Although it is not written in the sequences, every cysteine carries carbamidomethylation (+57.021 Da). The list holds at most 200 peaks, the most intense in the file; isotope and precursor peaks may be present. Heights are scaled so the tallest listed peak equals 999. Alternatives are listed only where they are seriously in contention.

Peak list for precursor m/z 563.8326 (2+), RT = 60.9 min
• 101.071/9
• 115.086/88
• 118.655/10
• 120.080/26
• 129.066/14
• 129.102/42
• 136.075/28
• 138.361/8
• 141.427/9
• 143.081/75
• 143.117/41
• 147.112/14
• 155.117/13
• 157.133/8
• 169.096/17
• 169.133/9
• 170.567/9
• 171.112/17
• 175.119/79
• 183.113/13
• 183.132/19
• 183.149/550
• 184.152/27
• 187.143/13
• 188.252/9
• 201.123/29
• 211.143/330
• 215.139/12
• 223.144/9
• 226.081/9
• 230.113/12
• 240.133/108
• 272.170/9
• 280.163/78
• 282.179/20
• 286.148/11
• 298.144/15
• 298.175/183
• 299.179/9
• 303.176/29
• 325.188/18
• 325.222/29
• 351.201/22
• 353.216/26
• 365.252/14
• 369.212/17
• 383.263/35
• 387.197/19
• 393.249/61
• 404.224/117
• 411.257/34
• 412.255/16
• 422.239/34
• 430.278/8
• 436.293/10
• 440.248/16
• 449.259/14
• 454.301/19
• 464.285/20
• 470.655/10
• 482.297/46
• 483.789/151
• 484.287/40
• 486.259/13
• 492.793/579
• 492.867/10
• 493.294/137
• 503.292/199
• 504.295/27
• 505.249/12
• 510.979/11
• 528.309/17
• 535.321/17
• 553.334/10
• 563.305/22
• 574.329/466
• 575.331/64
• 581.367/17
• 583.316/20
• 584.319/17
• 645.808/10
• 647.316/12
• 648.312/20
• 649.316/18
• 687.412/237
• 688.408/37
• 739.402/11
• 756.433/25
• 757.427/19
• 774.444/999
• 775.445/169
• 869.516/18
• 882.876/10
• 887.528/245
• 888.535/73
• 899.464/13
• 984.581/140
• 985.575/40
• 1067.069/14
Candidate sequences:
1. AAPLSLAVTQR (99%)
Molecular formula: C49H87N15O15
Monoisotopic mass: 1125.6506 Da
Precursor error: +0.0 ppm
Intensity explained: 87%
Stretches of unproven order: none
Peak identities:
y7 774.444
y9^2 492.793
int. PL-28 183.149
y5 574.329
int. PL 211.143
y8 887.528
y6 687.412
y4 503.292
int. PLS 298.175
y7 isotope 775.445
y9-18^2 483.789
y9 984.581
y9^2 isotope 493.294
y3 404.224
b3 240.133
a2 115.086
y1 175.119
int. PLS-18 280.163
b2 143.081
y8 isotope 888.535
y5 isotope 575.331
int. PLSLA 482.297
int. AV-28 143.117
y9-18^2 isotope 484.287
int. PLSL 411.257
b5-18 422.239
y2 303.176
a4 325.222
int. LS 201.123
int. PL-28 isotope 184.152
y4 isotope 504.295
b4 353.216
y7-18 756.433
int. APL 282.179
y3-17 387.197
y8-18 869.516
b6-18 535.321
int. PLSLAV 581.367
y10^2 528.309
int. APLS 369.212
int. AP 169.096
int. AV 171.112
b5 440.248
a5 412.255
int. LS-18 183.113
int. TQ 230.113
y2-17 286.148
b6 553.334
immonium Q 101.071
int. PLS isotope 299.179

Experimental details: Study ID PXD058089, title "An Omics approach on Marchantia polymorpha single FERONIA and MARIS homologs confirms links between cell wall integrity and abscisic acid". The biological source of the sample is Marchantia polymorpha. enzyme=trypsin. Acquisition details: instrument Q Exactive Plus, fragmentation HCD.